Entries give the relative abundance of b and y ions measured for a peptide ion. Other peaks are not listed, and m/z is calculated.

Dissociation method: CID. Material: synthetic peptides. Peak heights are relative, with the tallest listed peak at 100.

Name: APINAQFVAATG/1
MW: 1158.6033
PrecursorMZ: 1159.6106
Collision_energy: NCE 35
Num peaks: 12
396.224 6 b4
467.261 5 b5
595.320 12 b6
693.357 4 y7
742.388 23 b7
764.394 2 y8
841.457 78 b8
878.437 7 y9
912.494 83 b9
983.531 100 b10
1084.579 76 b11
1088.573 1 y11

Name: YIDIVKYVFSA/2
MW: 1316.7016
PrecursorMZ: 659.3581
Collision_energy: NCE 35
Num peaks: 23
277.155 35 b2
324.155 36 y3
357.695 2 y6 2+
392.182 42 b3
407.229 7 y7 2+
423.224 4 y4
448.250 1 b7 2+
497.784 10 b8 2+
505.266 49 b4
521.284 1 y9 2+
571.318 10 b9 2+
577.826 31 y10 2+
586.287 21 y5
604.334 59 b5
614.834 60 b10 2+
714.382 56 y6
732.429 13 b6
813.451 82 y7
895.492 14 b7
926.535 15 y8
994.561 99 b8
1041.562 100 y9
1141.629 65 b9

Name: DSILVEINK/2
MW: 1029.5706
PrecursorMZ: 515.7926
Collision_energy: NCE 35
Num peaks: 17
147.113 2 y1
203.066 6 b2
261.156 12 y2
316.150 34 b3
358.221 2 y6 2+
374.240 12 y3
414.763 26 y7 2+
429.234 59 b4
458.279 3 y8 2+
503.282 58 y4
528.303 28 b5
602.351 88 y5
657.345 14 b6
715.435 100 y6
770.429 11 b7
828.519 16 y7
884.472 10 b8

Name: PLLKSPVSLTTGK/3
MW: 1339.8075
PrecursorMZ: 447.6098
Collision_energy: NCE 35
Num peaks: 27
204.134 2 y2
211.144 19 b2
226.665 1 b4 2+
260.160 2 y5 2+
303.676 5 y6 2+
305.182 7 y3
318.708 11 b6 2+
324.228 9 b3
353.211 3 y7 2+
368.242 45 b7 2+
401.737 17 y8 2+
406.230 33 y4
411.758 7 b8 2+
452.323 7 b4
468.300 5 b9 2+
509.301 10 y10 2+
519.314 19 y5
539.355 5 b5
565.843 84 y11 2+
606.346 100 y6
622.385 41 y12 2+
636.408 2 b6
705.414 6 y7
735.476 7 b7
802.467 9 y8
822.508 3 b8
889.499 15 y9

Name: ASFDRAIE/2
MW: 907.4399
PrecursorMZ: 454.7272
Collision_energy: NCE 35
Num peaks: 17
148.060 30 y1
159.076 8 b2
261.145 11 y2
289.140 1 b5 2+
324.659 2 b6 2+
332.182 2 y3
375.693 35 y6 2+
381.201 21 b7 2+
419.209 5 y7 2+
421.172 3 b4
488.283 3 y4
577.273 4 b5
603.310 18 y5
648.310 19 b6
750.378 32 y6
761.394 100 b7
837.410 2 y7

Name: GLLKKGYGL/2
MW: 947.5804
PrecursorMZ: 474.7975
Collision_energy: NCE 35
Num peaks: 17
171.113 10 b2
189.123 6 y2
284.197 5 b3
333.203 5 y6 2+
352.187 3 y3
380.739 5 b7 2+
389.745 100 y7 2+
409.208 16 y4
412.292 3 b4
446.287 75 y8 2+
537.303 27 y5
540.387 4 b5
597.408 3 b6
665.398 54 y6
760.472 13 b7
778.482 43 y7
817.493 6 b8